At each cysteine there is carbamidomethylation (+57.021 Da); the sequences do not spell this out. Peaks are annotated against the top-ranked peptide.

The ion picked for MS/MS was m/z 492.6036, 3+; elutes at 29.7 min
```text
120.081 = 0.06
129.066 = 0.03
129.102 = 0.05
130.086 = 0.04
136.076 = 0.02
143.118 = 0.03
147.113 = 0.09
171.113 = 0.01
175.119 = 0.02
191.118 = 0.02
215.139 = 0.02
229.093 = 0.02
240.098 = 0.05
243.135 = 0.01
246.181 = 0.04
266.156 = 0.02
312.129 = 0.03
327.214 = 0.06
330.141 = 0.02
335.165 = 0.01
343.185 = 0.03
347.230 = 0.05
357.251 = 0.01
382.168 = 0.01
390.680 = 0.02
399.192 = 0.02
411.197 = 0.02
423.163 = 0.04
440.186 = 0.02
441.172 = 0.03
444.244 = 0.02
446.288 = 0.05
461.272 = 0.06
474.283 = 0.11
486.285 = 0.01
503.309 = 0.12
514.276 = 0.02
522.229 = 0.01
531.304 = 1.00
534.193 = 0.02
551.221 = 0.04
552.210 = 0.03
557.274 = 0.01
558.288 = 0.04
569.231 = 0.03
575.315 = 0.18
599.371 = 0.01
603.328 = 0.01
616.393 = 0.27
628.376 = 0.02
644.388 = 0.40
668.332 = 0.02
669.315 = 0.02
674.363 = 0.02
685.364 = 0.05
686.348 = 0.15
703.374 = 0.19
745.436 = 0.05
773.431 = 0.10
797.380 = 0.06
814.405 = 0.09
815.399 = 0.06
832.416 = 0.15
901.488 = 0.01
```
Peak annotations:
m/z 531.304: b(5)
m/z 644.388: b(6)
m/z 616.393: a(6)
m/z 703.374: y(6)
m/z 575.315: y(5)
m/z 832.416: y(7)
m/z 686.348: y(6)-NH3
m/z 503.309: a(5)
m/z 474.283: b(4)
m/z 773.431: b(7)
m/z 147.113: y(1)
m/z 814.405: y(7)-H2O
m/z 461.272: y(4)
m/z 120.081: imm. F
m/z 327.214: b(3)
m/z 446.288: a(4)
m/z 129.102: y(1)-H2O
m/z 347.230: y(3)
m/z 685.364: y(6)-H2O
m/z 745.436: a(7)
m/z 246.181: y(2)
m/z 130.086: y(1)-NH3
m/z 558.288: y(5)-NH3
m/z 143.118: IG-CO internal
m/z 343.185: y(6)-H2O^2+
m/z 312.129: NNT-H2O internal
m/z 229.093: NN internal
m/z 444.244: y(4)-NH3
m/z 215.139: LE-CO internal
m/z 514.276: b(5)-NH3
m/z 330.141: NNT internal
m/z 266.156: b(5)^2+
m/z 171.113: IG internal
m/z 901.488: b(8)
m/z 243.135: LE internal
Suggested sequence: RIGFGLEQNNTVK (0.99)
Modifications: none; Mass error: -0.2 ppm; Share of listed intensity explained: 84%; Measured neutral mass: 1474.789 Da; Residues whose order the peaks leave open: R1-G3

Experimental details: Fragmentation mode: HCD. These are synthetic peptides, not a digest.